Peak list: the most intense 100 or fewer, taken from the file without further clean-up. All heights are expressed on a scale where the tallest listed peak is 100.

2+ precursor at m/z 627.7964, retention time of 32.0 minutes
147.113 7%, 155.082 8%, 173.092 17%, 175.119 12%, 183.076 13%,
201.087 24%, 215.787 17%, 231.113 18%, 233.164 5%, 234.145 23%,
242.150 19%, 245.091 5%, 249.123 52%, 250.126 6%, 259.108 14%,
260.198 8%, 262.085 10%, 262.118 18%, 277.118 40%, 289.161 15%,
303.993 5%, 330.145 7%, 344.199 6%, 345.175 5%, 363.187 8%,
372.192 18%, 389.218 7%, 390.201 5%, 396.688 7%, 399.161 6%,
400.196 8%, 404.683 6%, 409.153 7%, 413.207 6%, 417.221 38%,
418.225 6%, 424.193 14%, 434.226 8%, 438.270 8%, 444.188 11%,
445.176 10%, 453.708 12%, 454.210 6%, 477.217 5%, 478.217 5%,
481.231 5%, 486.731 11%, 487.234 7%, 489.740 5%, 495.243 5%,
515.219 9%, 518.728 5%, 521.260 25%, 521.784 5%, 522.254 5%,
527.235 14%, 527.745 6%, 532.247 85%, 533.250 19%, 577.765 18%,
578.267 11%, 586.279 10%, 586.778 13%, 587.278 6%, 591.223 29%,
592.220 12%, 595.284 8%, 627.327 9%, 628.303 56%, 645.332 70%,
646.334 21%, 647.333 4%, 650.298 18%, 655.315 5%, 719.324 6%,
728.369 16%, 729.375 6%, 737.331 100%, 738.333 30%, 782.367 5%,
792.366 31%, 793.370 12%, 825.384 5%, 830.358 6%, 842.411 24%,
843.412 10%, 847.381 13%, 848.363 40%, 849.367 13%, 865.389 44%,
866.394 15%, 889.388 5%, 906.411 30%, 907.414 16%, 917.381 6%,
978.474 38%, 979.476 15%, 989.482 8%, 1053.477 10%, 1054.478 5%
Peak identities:
mz,ion
147.113,y1+ +K
234.145,y2+ +S
363.187,y3+ +E
434.226,y4+ +A
521.260,y5+ +S
650.298,y6+ +E
737.331,y7+ +S
865.389,y8+ +Q
978.474,y9+ +L
489.740,y9++
277.118,b2+ +EF
390.201,b3+ +L
345.175,y3-H2O+
719.324,y7-H2O+
847.381,y8-H2O+
848.363,y8-NH3+
424.193,y8-H2O++
481.231,y9-NH3++
259.108,b2-H2O+
372.192,b3-H2O+
249.123,a2+
389.218,int(FLQ)
250.126,a2+ 13C
738.333,y7+ 13C
849.367,y8-NH3+ 13C
866.394,y8+ 13C
979.476,y9+ 13C
Putative IDs:
* EFLQSESAESK (confident)
Mods: none
Formula: C53H83N13O22
Calculated mass: 1253.5776 Da
Precursor neutral mass: 1253.578 Da
Order not shown by the fragments: E1-F2
Likely interfering peptide: EAFNM[+15.9949]IDQNR, charge 2, m/z 627.28; its peaks: y1+ 175.119, b2+ 201.087, y2+ 289.161, y3+ 417.221, y4+ 532.247, y5+ 645.332, y6+ 792.366, y7+ 906.411, y8+ 1053.477

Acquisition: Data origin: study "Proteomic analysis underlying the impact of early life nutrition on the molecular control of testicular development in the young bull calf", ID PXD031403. Sample from Bos taurus. Holstein bull calves were fed a high or moderate plane of nutrition for the first 12 weeks of life. Testes parenchyma proteomes were compared to see how early life nutrition affects testicular development. Experimental condition: material: testes parenchyma. Proteolysis: trypsin. Instrument: Q Exactive (fragmentation by HCD).